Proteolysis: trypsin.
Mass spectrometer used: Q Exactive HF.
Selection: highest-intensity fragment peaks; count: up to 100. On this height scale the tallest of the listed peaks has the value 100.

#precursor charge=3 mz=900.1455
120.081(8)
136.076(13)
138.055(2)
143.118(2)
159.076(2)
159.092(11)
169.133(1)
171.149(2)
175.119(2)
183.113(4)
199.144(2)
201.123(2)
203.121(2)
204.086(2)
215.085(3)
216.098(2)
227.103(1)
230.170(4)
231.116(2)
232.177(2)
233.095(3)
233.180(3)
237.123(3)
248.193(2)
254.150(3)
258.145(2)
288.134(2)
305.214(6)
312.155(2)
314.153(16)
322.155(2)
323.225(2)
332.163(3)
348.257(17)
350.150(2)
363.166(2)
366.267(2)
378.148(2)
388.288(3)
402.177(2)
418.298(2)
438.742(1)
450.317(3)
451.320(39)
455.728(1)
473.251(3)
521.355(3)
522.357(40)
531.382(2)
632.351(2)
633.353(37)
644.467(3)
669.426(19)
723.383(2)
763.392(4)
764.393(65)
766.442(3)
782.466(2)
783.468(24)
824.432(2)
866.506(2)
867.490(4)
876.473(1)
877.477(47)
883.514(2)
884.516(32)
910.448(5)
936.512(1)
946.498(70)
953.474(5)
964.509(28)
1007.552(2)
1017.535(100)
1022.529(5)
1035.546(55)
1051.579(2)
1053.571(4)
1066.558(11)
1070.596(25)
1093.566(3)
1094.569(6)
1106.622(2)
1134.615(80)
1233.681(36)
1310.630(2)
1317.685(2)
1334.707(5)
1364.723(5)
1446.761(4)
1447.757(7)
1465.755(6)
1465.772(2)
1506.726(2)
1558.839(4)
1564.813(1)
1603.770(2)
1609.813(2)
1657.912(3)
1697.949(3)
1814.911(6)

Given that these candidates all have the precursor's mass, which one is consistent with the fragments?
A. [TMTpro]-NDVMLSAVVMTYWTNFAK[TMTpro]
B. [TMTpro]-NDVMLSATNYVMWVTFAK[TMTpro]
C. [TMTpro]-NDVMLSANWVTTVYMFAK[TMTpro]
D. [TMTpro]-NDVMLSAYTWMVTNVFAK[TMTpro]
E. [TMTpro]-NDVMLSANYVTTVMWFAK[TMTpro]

A fits best.

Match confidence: 99%
Identified fragments:
1017.535	b7-H2O
1134.615	b8
946.498	b6-H2O
764.393	b4
1035.546	b7
877.477	b5
522.357	y2
451.320	y1
633.353	b3
1233.681	b9
884.516	y5
964.509	b6
1070.596	y6
783.468	y4
669.426	y3
314.153	internal MLS-H2O
136.076	imm Y
159.092	imm W
120.081	imm F
1447.757	b11-H2O
305.214	cleaved tag
1465.755	y9
1814.911	b13
1334.707	y8
1364.723	b10
1053.571	y6-NH3
867.490	y5-NH3
183.113	internal LS-H2O
215.085	internal MT-H2O
766.442	y4-NH3
233.095	internal MT
332.163	internal MLS
350.150	internal YW
363.166	internal TNF
258.145	internal SAV
216.098	internal TN
1465.772	b11
288.134	internal WT
1106.622	a8
231.116	internal VM
322.155	internal YW-CO
199.144	internal VV
1317.685	y8-NH3
201.123	internal LS
402.177	internal WTN
866.506	y5-H2O
1007.552	a7
171.149	internal VV-CO
203.121	internal VM-CO
159.076	internal SA
1564.813	y10
936.512	a6